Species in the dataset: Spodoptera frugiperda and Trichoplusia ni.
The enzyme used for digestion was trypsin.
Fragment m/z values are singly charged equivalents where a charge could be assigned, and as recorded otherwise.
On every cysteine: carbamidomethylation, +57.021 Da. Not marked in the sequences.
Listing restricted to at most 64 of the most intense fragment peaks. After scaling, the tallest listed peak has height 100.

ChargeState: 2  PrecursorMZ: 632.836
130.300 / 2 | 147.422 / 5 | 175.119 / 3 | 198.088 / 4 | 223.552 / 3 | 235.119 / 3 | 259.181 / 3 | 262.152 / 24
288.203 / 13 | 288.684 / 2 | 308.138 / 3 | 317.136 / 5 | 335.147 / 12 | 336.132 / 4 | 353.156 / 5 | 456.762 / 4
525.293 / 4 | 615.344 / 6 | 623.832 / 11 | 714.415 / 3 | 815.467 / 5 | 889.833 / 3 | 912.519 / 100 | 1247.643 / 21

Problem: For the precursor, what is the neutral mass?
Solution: Result 1263.657 Da; calc: (m/z − 1.00728) × 2.

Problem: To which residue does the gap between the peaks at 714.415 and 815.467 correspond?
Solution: Spacing 101.052 -> threonine (T), residue mass 101.048.

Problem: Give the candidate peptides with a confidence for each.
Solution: QSHPTVTPEIR, firm

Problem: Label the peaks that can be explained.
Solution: y1 +R 175.119; y2 +I 288.203; y5 +TPE 615.344; y6 +V 714.415; y7 +T 815.467; y8 +P 912.519; y8^2 456.762; y9^2 +H 525.293; b3 +QSH 353.156; b2-18 198.088; b3-18 335.147; b3-17 336.132; p-18^2 623.832; internal HP 235.119

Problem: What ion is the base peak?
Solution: The peak at m/z 912.519 belongs to y8, i.e. the last 8 residues (PTVTPEIR), charge 1+.

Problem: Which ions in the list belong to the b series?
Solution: b3.

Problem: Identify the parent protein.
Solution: Bystin (LOC113492674, A0A7E5VCQ9, Trichoplusia ni), residues 395 to 405.

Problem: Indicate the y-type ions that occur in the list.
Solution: y1, y2, y5, y6, y7, y8 and y9.